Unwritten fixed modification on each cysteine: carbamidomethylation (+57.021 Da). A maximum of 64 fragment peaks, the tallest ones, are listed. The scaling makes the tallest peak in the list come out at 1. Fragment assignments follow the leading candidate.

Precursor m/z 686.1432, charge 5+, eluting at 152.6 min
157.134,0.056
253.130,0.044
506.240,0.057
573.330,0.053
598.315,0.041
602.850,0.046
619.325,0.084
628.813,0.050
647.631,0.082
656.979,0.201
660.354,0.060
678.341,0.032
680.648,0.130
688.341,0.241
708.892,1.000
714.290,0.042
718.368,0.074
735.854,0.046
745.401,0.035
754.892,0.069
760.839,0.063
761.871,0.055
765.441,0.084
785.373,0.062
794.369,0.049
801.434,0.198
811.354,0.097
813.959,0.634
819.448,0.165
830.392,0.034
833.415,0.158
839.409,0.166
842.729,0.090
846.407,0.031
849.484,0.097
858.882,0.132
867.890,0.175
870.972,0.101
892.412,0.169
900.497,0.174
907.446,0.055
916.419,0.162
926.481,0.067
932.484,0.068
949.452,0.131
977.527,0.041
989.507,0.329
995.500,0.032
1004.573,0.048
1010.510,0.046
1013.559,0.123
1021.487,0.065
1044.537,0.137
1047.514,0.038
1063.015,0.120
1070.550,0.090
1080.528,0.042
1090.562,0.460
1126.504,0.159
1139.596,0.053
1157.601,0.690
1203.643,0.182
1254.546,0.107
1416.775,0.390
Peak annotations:
* 1090.562 = y10
* 989.507 = y9
* 1203.643 = y11
* 833.415 = y7
* 619.325 = y5
* 754.892 = y14^2+
* 932.484 = y8
* 926.481 = y17^2+
* 506.240 = y4
* 157.134 = a2
Peptide call: AIGDAGFEHPSEVQHETIPHAITGVDVLCQAK (fairly high)
PTMs: only the fixed ones; Precursor error: +3.6 ppm; Explained intensity: 17%; Backbone bonds with an ion: 9 of 31; Taxon: Toxoplasma gondii; Residues the ladder does not order: A1-H15, E16-I18, P19-A21, D26-V27, C29-K32

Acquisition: The study covers Homo sapiens and Toxoplasma gondii RH. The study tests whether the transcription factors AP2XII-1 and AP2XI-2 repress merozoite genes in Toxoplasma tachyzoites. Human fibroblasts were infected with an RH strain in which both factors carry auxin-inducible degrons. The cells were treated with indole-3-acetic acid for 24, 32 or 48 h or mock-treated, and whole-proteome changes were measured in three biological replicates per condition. Sample conditions: strain: RH AP2XII-1 mAID / AP2XI-2 mAID; material: infected human foreskin fibroblast cells; genotype: AP2XII-1 and AP2XI-2 conditional double knockdown (auxin-inducible degron); treatment: indole-3-acetic acid (AP2 depletion); time: 48 h; medium: DMEM with 10% fetal bovine serum. Proteins were proteolysed with trypsin. Spectra from Q Exactive HF.